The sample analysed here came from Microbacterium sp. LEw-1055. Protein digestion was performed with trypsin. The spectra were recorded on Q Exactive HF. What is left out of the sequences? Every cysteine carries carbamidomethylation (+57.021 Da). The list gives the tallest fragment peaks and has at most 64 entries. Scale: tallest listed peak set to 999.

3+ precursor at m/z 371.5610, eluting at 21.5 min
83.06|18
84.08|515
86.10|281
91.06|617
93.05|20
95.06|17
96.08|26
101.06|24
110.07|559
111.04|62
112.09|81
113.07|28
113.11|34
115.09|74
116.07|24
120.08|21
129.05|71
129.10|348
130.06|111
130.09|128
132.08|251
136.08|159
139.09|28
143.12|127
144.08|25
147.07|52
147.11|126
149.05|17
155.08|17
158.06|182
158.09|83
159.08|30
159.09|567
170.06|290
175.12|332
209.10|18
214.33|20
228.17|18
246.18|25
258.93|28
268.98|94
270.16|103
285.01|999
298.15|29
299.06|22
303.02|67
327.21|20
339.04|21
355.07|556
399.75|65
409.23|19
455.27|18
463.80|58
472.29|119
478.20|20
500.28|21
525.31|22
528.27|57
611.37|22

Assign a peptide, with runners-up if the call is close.
WKGIRPTVR (confidence 95%)

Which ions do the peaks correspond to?
  84.08 Imm-K-NH3
  86.10 Imm-L/I
  112.09 Imm-R-NH3
  158.09 b2++
  159.09 Imm-W
  175.12 y1
  298.15 b2-NH3
  327.21 internal GIR
  399.75 y7++
  455.27 y4-NH3
  463.80 y8++
  472.29 y4
  611.37 y5-NH3

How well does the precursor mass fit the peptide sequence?
We calculate m/z 371.5611, so the error is -0.2 ppm.